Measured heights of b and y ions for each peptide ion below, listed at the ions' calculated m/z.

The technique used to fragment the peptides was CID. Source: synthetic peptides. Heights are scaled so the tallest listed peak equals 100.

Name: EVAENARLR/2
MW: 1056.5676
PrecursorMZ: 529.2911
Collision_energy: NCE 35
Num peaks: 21
175.119 15 y1
229.118 5 b2
258.174 2 y4²⁺
288.203 12 y2
300.155 2 b3
315.196 50 y5²⁺
379.717 5 y6²⁺
385.693 2 b7²⁺
415.236 22 y7²⁺
429.198 2 b4
444.304 4 y3
464.770 100 y8²⁺
515.341 13 y4
543.241 1 b5
614.278 3 b6
629.384 10 y5
758.427 4 y6
770.379 16 b7
829.464 9 y7
883.463 21 b8
928.532 1 y8

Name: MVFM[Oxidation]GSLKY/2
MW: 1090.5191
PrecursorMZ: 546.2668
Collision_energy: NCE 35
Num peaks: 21
182.081 25 y1
231.116 26 b2
255.650 1 y4²⁺
284.160 1 y5²⁺
310.176 19 y2
357.678 1 y6²⁺
378.185 7 b3
423.260 7 y3
431.212 37 y7²⁺
455.730 30 b8²⁺
480.747 2 y8²⁺
510.292 4 y4
525.220 14 b4
567.314 18 y5
582.241 3 b5
669.273 7 b6
714.349 14 y6
782.358 52 b7
861.417 100 y7
910.453 58 b8
960.486 9 y8

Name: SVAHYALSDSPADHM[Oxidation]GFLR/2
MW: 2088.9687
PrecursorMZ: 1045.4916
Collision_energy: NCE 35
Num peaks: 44
395.204 11 b4
435.271 3 y3
492.293 9 y4
516.243 2 b10²⁺
530.256 14 y9²⁺
558.267 25 b5
573.772 1 y10²⁺
600.288 1 b12²⁺
629.304 34 b6
631.285 2 y11²⁺
639.328 10 y5
674.801 2 y12²⁺
726.331 2 b14²⁺
731.343 3 y13²⁺
742.388 42 b7
766.862 2 y14²⁺
776.387 68 y6
828.360 2 b16²⁺
829.420 14 b8
848.393 13 y15²⁺
891.414 10 y7
901.894 8 b17²⁺
916.923 29 y16²⁺
944.447 88 b9
952.441 23 y17²⁺
962.451 5 y8
1031.479 31 b10
1059.504 24 y9
1128.532 14 b11
1146.536 100 y10
1199.569 7 b12
1261.563 22 y11
1314.596 57 b13
1348.595 54 y12
1451.655 12 b14
1461.679 26 y13
1532.716 34 y14
1598.690 4 b15
1655.712 1 b16
1695.780 13 y15
1802.780 1 b17
1832.839 1 y16
1903.876 1 y17
1915.864 8 b18

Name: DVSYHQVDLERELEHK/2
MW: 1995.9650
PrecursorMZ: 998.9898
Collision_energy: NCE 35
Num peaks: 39
284.172 2 y2
302.135 1 b3
413.214 1 y3
465.198 1 b4
526.298 4 y4
527.288 1 y8²⁺
529.251 1 b9²⁺
602.257 10 b5
634.336 1 y10²⁺
655.341 3 y5
671.823 1 b11²⁺
698.365 3 y11²⁺
730.315 23 b6
736.344 5 b12²⁺
766.894 13 y12²⁺
792.886 12 b13²⁺
811.442 22 y6
829.384 19 b7
848.426 17 y13²⁺
857.408 34 b14²⁺
891.942 24 y14²⁺
925.937 100 b15²⁺
940.485 15 y7
941.476 98 y15²⁺
944.411 56 b8
1053.569 53 y8
1057.495 5 b9
1168.596 28 y9
1186.537 13 b10
1267.664 23 y10
1342.639 6 b11
1395.723 13 y11
1471.681 10 b12
1532.782 7 y12
1584.765 12 b13
1695.845 3 y13
1713.808 52 b14
1782.877 1 y14
1850.867 1 b15

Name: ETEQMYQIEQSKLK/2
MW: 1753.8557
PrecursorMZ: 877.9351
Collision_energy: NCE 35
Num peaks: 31
260.197 3 y2
360.140 2 b3
388.292 6 y3
423.258 3 y7²⁺
475.324 16 y4
487.287 1 y8²⁺
488.199 4 b4
603.382 24 y5
619.239 10 b5
634.339 6 y10²⁺
698.369 25 y11²⁺
732.425 64 y6
748.340 2 b12²⁺
762.890 30 y12²⁺
782.303 10 b6
804.882 5 b13²⁺
813.414 18 y13²⁺
845.509 100 y7
910.361 8 b7
973.568 55 y8
1023.445 16 b8
1136.631 98 y9
1152.488 9 b9
1267.672 44 y10
1280.546 4 b10
1367.578 4 b11
1395.730 7 y11
1495.673 3 b12
1524.773 2 y12
1608.757 13 b13
1625.820 1 y13

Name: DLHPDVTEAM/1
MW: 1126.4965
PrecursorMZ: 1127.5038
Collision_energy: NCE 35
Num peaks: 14
350.138 1 y3
366.177 11 b3
451.186 1 y4
463.230 1 b4
550.254 2 y5
578.257 13 b5
665.281 1 y6
677.325 38 b6
762.334 83 y7
778.373 12 b7
899.393 32 y8
907.416 49 b8
978.453 100 b9
1012.477 24 y9